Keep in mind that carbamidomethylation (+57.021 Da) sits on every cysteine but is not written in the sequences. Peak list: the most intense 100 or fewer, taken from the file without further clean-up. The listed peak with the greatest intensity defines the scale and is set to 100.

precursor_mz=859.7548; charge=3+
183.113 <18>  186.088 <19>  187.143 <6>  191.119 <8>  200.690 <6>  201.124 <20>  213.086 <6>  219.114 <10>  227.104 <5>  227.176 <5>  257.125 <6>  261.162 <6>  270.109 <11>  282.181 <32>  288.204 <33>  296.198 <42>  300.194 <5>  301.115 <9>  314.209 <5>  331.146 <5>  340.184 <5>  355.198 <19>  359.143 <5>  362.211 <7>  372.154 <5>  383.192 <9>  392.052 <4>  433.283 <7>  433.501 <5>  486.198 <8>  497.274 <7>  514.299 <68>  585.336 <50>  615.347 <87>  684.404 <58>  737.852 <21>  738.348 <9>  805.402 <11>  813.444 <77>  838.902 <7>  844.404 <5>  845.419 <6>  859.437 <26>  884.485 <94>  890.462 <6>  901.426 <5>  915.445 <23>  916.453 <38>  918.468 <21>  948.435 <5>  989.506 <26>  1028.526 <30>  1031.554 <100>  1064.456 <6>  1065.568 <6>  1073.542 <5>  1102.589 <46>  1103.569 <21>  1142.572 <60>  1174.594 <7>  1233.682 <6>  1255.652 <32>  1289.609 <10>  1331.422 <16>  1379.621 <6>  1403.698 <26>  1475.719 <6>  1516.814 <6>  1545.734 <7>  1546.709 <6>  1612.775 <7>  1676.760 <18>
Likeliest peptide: LLYHDYLANADNAAFAEVAPELR at M+1, probability 55%; or LLYHDYLANADN(deam)AAFAEVAPELR, probability 35%
Neutral mass: 2576.243 Da (M+1 peak)
Fragment assignments, taking the likeliest candidate:
- y2, 288.204
- y4, 514.299
- y5, 585.336
- y6, 684.404
- y7, 813.444
- y8, 884.485
- y9, 1031.554
- y10, 1102.589
- b2, 227.176
- b6, 805.402
- b7, 918.468
- b8, 989.506
- b9, 1103.569
- b10, 1174.594
- b11, 1289.609
- b13(2+), 737.852
- b14, 1545.734
- y4-NH3, 497.274
- prec(3+), 859.437
- int(AN), 186.088
- int(AF-CO), 191.119
- int(AF), 219.114
- int(PE), 227.104
- int(ANA), 257.125
- int(NAD), 301.115
- int(ANAD), 372.154
- b13(2+)+i, 738.348

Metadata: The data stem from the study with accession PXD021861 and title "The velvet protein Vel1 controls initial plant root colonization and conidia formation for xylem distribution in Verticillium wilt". Species: Verticillium dahliae JR2. Protease: trypsin. Mass spectrometer used: Q Exactive HF. Multiply charged fragments may be listed at their singly charged m/z, since the data were charge-deconvoluted.